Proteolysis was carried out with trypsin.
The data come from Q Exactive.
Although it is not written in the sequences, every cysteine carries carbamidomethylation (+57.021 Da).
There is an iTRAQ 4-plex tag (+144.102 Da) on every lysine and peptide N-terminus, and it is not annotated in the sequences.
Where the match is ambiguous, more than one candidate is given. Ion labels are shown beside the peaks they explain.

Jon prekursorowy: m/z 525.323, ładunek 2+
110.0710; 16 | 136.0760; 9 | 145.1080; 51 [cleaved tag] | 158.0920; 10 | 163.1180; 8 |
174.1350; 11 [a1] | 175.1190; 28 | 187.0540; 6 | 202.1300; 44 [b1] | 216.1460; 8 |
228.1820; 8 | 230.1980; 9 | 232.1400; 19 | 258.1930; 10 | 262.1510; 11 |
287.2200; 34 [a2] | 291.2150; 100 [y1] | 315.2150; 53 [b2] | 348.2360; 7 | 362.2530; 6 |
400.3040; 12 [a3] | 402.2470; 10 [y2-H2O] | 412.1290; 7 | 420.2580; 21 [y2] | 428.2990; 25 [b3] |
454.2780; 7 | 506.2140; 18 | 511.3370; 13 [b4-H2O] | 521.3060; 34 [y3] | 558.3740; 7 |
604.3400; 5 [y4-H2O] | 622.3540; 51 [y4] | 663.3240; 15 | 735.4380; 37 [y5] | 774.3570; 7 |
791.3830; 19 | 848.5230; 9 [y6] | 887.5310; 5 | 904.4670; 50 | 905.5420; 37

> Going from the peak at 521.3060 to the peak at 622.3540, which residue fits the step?
The interval measures 101.0480 and matches threonine (T), residue mass 101.0477.

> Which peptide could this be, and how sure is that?
GILTTEK - firm, 99%

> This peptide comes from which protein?
Golgi phosphoprotein 3-like (Golph3l, Q8R088), residues 171 to 177.

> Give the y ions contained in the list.
y1, y2, y3, y4, y5 and y6.

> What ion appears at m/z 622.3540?
m/z 622.3540 is identified as y4, representing the last 4 residues (TTEK), charge 1+.